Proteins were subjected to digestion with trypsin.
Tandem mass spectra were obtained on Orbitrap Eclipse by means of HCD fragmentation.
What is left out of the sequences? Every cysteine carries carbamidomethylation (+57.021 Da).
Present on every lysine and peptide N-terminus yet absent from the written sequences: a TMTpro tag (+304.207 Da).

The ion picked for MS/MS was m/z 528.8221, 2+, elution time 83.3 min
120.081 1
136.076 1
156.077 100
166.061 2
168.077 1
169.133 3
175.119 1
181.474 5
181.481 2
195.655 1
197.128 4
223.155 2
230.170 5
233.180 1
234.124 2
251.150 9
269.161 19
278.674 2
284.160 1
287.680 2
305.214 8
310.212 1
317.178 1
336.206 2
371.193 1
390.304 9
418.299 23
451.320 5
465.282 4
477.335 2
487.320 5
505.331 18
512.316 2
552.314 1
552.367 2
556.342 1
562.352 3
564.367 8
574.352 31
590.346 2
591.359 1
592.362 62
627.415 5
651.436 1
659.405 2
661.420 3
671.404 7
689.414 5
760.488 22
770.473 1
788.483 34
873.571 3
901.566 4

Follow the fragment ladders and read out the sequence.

The precursor's neutral mass is 1055.630 Da, given m/z 528.8221 and charge 2+.

Here is the y series, read from the C-terminus and starting from water plus a proton (19.018):
y1 156.077: +137.059 = H
y2 269.161: +113.084 = L/I
y4 465.282: +196.121 = a mass that would fit P + V
y5 552.314: +87.032 = S
From the final y ion to the full peptide (MH+): 504.32 = a mass that would fit L/I + S, or T + V, after taking off the terminal +304.21

The b series goes from the N-terminus, and its starting value is a proton (1.007):
b1 418.299: +417.292 = L/I with the terminal +304.21
b2 505.331: +87.032 = S
b3 592.362: +87.031 = S
b4 689.414: +97.052 = P
b5 788.483: +99.069 = V
b6 901.566: +113.083 = L/I
Final b -> MH+ less water: 137.06 = H

LSSPVLH matches; calculated mass 1055.630 Da. Telling L from I takes more than these masses.

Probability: 98%
Fragment assignments: y1 156.077; y2 269.161; y4 465.282; y5 552.314; b1 418.299; b2 505.331; b3 592.362; b4 689.414; b5 788.483; b6 901.566; y2-H2O 251.150; b2-H2O 487.320; b3-H2O 574.352; b4-H2O 671.404; b5-H2O 770.473; a1 390.304; a2 477.335; a3 564.367; a4 661.420; a5 760.488; a6 873.571; PV-CO internal 169.133; PV internal 197.128; SPV internal 284.160; PVL internal 310.212; SSPV internal 371.193; cleaved tag 305.214